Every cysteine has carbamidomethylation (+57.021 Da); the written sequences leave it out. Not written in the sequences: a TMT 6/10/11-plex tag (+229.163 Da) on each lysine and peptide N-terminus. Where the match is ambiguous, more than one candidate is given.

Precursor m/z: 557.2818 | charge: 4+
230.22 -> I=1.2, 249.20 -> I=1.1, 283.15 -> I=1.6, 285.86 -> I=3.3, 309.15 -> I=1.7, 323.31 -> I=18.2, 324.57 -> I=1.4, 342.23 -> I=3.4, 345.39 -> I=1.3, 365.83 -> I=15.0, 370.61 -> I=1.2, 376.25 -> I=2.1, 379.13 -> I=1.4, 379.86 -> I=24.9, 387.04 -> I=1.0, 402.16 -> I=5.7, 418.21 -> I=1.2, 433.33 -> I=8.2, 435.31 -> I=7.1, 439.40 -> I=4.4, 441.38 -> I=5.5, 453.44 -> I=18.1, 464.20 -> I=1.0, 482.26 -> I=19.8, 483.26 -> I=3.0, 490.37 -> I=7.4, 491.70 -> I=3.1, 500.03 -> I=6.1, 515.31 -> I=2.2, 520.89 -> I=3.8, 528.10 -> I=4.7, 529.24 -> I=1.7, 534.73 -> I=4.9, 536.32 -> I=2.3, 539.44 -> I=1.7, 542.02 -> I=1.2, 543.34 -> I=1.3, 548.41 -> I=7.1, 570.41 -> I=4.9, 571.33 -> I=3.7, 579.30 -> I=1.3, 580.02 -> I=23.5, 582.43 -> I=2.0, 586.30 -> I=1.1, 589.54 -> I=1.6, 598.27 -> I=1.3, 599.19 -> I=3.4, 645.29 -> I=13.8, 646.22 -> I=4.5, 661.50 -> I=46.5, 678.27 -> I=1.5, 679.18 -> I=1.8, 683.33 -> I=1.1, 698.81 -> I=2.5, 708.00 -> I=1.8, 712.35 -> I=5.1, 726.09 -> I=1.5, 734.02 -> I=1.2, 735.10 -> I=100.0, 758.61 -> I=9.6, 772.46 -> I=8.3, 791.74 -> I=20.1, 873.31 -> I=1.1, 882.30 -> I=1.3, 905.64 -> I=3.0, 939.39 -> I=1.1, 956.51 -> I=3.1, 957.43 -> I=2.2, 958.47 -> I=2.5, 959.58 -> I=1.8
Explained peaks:
735.10: y10^2
661.50: y9^2
379.86: b4^2
580.02: y8^2
791.74: y11^2
482.26: b2
323.31: b3^2
453.44: b5^2
645.29: b3
758.61: b4
772.46: b10^2
433.33: y2
500.03: y7^2
570.41: y3
646.22: b3 isotope
342.23: y4^2
285.86: y3^2
483.26: b2 isotope
905.64: b5
698.81: b9-H2O^2
376.25: y1
Hits:
1. DHYIFYCEGELHGK (confidence 99%)
Modifications: only the fixed ones | Molecular formula: C96[13C]8H150N22[15N]2O28S | Calculated monoisotopic mass: 2225.0981 Da | Mass error: -0.0 ppm | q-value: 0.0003 | Source protein: Lipocalin-1 (LCN1, P31025) | Protein positions: 113-126 | Precursor neutral mass: 2225.098 Da | Order not shown by the fragments: D1-H2, E8-E10

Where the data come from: This one is from Homo sapiens. Experimental condition: material: bronchoalveolar lavage fluid supernatant; mixed groups: active TB pretreatment and end of treatment in one TMT set; extract: albumin and IgG depleted, C18 StageTip fractionated peptides; fraction: fraction 3. The digesting enzyme was trypsin. Instrument and fragmentation method: Orbitrap Fusion Lumos, CID. The fragment scans are low resolution (about ±0.5 m/z).